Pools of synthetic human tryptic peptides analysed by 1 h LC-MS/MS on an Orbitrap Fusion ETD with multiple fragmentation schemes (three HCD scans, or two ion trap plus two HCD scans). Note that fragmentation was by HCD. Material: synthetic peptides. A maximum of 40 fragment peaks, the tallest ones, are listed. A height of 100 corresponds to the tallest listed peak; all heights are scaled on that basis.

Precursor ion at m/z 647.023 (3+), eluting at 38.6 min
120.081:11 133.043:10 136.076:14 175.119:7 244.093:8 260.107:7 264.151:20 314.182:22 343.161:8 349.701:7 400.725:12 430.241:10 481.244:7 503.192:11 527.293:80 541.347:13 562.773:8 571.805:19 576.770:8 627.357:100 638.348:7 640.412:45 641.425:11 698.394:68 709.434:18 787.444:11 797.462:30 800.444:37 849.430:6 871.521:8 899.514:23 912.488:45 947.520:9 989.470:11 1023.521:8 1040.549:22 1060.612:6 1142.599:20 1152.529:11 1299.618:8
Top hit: LRSLAVC[+57.0215]VQDVAPNLQR
P(correct): 99%
Theoretical neutral mass: 1938.0469 Da
Cleavages seen: 9 of 16
Precursor neutral mass: 1938.047 Da
Fragment annotation:
120.081 11 n/a
133.043 10 imm(C(cam))
136.076 14 n/a
175.119 7 y1
244.093 8 internal QD
260.107 7 internal VC[+57.0215]
264.151 20 n/a
314.182 22 y5^2
343.161 8 internal VQD
349.701 7 y6^2
400.725 12 b7^2
430.241 10 n/a
481.244 7 n/a
503.192 11 internal C[+57.0215]VQD
527.293 80 n/a
541.347 13 b5
562.773 8 n/a
571.805 19 b10^2
576.770 8 n/a
627.357 100 y5
638.348 7 n/a
640.412 45 b6
641.425 11 n/a
698.394 68 y6
709.434 18 n/a
787.444 11 n/a
797.462 30 y7
800.444 37 b7
849.430 6 n/a
871.521 8 a8
899.514 23 b8
912.488 45 y8
947.520 9 n/a
989.470 11 n/a
1023.521 8 y9-NH3
1040.549 22 y9
1060.612 6 n/a
1142.599 20 b10
1152.529 11 n/a
1299.618 8 n/a